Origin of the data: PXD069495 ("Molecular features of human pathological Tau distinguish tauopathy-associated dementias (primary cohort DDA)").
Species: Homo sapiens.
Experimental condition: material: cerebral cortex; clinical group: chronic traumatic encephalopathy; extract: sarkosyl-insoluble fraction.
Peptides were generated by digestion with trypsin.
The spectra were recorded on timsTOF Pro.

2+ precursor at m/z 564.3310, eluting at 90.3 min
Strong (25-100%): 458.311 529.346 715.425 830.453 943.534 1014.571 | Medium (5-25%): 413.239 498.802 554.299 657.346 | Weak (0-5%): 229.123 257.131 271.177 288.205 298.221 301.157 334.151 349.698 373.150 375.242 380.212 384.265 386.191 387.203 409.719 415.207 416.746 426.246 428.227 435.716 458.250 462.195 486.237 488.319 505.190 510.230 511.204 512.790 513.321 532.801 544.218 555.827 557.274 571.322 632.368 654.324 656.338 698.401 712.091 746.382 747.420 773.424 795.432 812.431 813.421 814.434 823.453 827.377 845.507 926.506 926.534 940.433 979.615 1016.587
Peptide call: LALDWAGLLR
P(correct): 99%
Mods: none | Chemical formula: C53H86N14O13 | Calculated monoisotopic mass: 1126.6499 Da | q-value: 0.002 | Protein: Microtubule-associated serine/threonine-protein kinase 3 (MAST3, O60307) | Location: 641-650 | Cleavage: one end was not made by the enzyme | Order not shown by the fragments: G7-L8, L9-R10
Ion assignments: 288.205 [y2 +LR]; 458.311 [y4 +GL]; 529.346 [y5 +A]; 715.425 [y6 +W]; 830.453 [y7 +D]; 943.534 [y8 +L]; 1014.571 [y9 +A]; 413.239 [b4]; 271.177 [y2-NH3]; 384.265 [y3-NH3]; 698.401 [y6-NH3]; 349.698 [y6-NH3++]; 813.421 [y7-NH3]; 926.506 [y8-NH3]; 373.150 [internal DWA]; 428.227 [internal WAGL]; 486.237 [internal ALDW]